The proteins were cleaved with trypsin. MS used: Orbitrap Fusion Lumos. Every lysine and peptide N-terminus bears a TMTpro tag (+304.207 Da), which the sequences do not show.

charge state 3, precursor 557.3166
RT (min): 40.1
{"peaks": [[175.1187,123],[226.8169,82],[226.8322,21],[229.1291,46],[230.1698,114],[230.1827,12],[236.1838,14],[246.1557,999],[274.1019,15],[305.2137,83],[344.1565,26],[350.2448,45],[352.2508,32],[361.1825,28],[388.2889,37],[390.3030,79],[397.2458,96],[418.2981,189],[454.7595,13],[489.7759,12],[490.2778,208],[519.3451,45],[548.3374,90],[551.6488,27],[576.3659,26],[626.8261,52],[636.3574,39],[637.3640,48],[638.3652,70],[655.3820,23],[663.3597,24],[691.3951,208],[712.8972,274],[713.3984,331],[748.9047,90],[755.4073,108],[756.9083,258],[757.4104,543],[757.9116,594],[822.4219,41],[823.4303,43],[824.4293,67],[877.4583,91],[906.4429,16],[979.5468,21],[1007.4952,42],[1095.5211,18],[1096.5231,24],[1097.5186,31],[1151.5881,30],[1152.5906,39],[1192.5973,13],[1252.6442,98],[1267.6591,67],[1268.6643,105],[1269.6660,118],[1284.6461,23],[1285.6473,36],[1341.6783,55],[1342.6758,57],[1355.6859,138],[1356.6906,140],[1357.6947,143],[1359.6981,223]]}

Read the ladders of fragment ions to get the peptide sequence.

The neutral mass calculated from the precursor m/z 557.3166 and charge 3+ is 1668.928 Da.

y series, C-terminal end first, starting from the mass of water plus a proton (19.018):
y1 175.1187: +156.1009 = R
y2 246.1557: +71.0370 = A
y3 361.1825: +115.0268 = D
y ion 979.5468: +618.3643 = perhaps K(+304.21) + W (order unknown)
y ion 1151.5881: +172.0413 = perhaps D + G (order unknown)
y ion 1252.6442: +101.0561 = T
MH+ - last y ion: 417.29 = L/I with the terminal +304.21

Here is the b series, read from the N-terminus and starting from a proton (1.007):
b1 418.2981: +417.2908 = L/I with the terminal +304.21
b2 519.3451: +101.0470 = T
b3 576.3659: +57.0208 = G
b4 691.3951: +115.0292 = D
b ion 877.4583: +186.0632 = perhaps W, or A + D, or E + G (order unknown)

Across the two ladders, b 877.4583 to the complement of y 361.1825: 432.30 = K(+304.21)

These singly charged ions give only part of the sequence: LTGD<gap 186.0632>KDAR. Any L could be I.

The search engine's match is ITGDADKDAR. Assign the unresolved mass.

186.0632 = AD (calculated 186.064)
Whole peptide: calculated 1668.929 Da, measured 1668.928.

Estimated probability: 0.99
Fragment matches: 175.1187 is y1+; 229.1291 is y2-NH3+; 246.1557 is y2+; 274.1019 is int TGD; 305.2137 is tag ion; 344.1565 is y3-NH3+; 361.1825 is y3+; 390.3030 is a1+; 397.2458 is y4++; 418.2981 is b1+; 454.7595 is y5++; 490.2778 is y6++; 519.3451 is b2+; 576.3659 is b3+; 626.8261 is y9++; 655.3820 is b7++; 663.3597 is int DKD; 691.3951 is b4+; 712.8972 is b8++; 713.3984 is b8++ 13C; 877.4583 is b6+; 979.5468 is y6+; 1151.5881 is y8+; 1152.5906 is y8+ 13C; 1252.6442 is y9+